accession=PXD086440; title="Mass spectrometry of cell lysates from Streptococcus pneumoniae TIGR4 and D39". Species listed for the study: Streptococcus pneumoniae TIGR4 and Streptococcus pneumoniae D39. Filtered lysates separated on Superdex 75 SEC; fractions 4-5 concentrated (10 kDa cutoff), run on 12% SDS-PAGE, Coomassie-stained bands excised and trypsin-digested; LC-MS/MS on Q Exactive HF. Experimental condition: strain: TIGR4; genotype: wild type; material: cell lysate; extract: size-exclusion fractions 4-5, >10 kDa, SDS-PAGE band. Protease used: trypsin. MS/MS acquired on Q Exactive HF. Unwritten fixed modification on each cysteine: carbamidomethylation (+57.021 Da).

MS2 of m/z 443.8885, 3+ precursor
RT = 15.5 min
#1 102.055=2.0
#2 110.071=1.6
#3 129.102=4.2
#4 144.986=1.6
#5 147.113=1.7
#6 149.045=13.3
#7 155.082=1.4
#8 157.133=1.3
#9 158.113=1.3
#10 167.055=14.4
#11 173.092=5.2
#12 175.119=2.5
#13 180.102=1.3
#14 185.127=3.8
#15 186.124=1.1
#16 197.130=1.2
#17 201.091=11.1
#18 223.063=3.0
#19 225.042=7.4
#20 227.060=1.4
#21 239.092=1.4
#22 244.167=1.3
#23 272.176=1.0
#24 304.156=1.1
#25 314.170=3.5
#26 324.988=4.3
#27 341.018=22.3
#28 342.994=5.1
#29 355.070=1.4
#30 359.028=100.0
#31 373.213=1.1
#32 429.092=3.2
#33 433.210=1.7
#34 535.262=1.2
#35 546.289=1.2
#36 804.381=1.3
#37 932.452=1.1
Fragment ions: 102.055 immonium E; 110.071 immonium H; 175.119 y1; 197.130 b2-CH4SO; 304.156 y2; 433.210 y3; 535.262 y8²⁺; 546.289 y4; 804.381 y6; 932.452 y7
Likeliest peptide: IM(ox)HKEELEER
Chance of being right: 90%
Mods: oxidation on M2
Monoisotopic mass: 1328.6395 Da
Error: +3.2 ppm
Cleavages seen: 7 of 9
Taxon: Streptococcus pneumoniae
Measured neutral mass: 1328.644 Da